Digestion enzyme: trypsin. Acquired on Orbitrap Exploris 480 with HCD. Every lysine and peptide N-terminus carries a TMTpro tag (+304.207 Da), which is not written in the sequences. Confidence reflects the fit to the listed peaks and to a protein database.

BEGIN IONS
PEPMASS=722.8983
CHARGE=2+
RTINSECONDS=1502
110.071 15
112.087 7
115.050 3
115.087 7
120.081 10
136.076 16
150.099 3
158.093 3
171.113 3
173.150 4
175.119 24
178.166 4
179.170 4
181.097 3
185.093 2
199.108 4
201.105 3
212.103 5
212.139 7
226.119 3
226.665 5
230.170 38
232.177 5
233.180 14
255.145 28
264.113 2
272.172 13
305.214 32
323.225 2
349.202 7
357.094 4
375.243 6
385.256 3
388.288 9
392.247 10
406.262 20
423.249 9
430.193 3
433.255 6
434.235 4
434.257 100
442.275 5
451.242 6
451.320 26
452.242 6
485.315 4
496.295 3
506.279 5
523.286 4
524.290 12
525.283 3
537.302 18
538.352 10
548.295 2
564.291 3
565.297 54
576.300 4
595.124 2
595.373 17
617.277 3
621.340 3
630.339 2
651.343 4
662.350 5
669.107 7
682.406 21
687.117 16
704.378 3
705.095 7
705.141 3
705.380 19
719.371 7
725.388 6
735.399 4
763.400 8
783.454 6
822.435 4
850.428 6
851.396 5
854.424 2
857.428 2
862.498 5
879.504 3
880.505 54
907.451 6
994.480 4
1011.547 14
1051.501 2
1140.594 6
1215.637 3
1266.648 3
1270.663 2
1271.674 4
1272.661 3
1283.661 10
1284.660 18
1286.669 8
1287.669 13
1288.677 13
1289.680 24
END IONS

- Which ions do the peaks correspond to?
  434.257 [b1]; 565.297 [b2]; 880.505 [y6]; 305.214 [intact tag]; 451.320 [y1]; 682.406 [y4]; 406.262 [a1]; 537.302 [a2]; 595.373 [y3]; 1011.547 [y7]; 538.352 [y2]; 763.400 [b4]; 907.451 [b6]; 783.454 [y5]; 850.428 [b5]; 862.498 [y6-H2O]; 662.350 [b3]; 506.279 [y7^2]; 994.480 [b7]; 735.399 [a4]; 822.435 [a5]; 430.193 [internal PTSGS]

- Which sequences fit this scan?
  EMPTSGSK - 99%

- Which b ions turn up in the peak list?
  b1, b2, b3, b4, b5, b6 and b7.

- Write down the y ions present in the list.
  y1, y2, y3, y4, y5, y6 and y7.